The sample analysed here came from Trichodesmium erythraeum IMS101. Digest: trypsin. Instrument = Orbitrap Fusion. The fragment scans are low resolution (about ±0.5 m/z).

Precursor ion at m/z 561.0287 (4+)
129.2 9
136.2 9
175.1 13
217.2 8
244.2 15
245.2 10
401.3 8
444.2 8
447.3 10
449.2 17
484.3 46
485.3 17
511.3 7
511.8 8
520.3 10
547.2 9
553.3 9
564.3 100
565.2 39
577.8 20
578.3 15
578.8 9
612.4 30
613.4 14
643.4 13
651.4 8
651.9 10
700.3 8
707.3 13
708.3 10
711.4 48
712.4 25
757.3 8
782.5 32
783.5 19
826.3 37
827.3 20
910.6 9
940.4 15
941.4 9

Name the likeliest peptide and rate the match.
RYEDFDNFDEQAVKPVIR
Certainty: 0.99
Competing matches: nothing close

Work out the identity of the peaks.
136.2 Y immonium, 175.1 y1, 449.2 b3, 484.3 y4, 485.3 y4 iso1, 520.3 y9(2+), 547.2 b4-NH3, 564.3 b4, 565.2 b4 iso1, 577.8 y10(2+), 612.4 y5, 613.4 y5 iso1, 651.9 y11(2+), 711.4 y6, 712.4 y6 iso1, 782.5 y7, 783.5 y7 iso1, 826.3 b6, 827.3 b6 iso1, 910.6 y8, 940.4 b7, 941.4 b7 iso1

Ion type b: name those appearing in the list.
b3, b4, b6 and b7.

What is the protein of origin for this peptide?
DNA-directed RNA polymerase subunit omega (rpoZ, Q10YY8), residues 41 to 58.

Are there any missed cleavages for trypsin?
Yes, 1; the enzyme did not cut after R1.

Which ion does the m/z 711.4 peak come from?
Ion y6 is the peak at m/z 711.4: the last 6 residues (VKPVIR), charge 1+.